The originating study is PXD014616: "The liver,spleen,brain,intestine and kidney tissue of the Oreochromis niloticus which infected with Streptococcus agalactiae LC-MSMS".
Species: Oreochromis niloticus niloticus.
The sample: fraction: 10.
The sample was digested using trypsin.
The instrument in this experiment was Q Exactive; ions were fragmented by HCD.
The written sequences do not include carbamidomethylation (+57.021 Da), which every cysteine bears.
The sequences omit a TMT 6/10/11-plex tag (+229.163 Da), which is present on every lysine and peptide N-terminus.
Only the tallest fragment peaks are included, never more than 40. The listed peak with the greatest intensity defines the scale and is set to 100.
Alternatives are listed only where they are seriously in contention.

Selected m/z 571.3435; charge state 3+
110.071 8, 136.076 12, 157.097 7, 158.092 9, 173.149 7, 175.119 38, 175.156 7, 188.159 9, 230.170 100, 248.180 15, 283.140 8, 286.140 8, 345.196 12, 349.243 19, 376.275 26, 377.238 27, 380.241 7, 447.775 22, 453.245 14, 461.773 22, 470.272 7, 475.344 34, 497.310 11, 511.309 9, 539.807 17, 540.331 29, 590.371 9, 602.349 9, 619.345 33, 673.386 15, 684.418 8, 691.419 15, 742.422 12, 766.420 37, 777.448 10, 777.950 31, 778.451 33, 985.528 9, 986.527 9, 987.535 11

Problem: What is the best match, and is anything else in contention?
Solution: DKGYVTDVK
Posterior probability: 0.99
Could also be: none close

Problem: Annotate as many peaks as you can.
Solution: immonium Y 136.076, intact tag 230.170, b1 345.196, y1 376.275, b3 2+ 380.241, b4 2+ 461.773, y2 475.344, b5 2+ 511.309, y3 590.371, b7 2+ 619.345, y8 2+ 684.418, y4 691.419

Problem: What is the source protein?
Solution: Cathepsin L.1 (A0A669C6R0), residues 155 to 163; number of other genes with the same peptide: 2.

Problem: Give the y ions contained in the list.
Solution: y1, y2, y3, y4 and y8.

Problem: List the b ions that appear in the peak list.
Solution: b1, b3, b4, b5 and b7.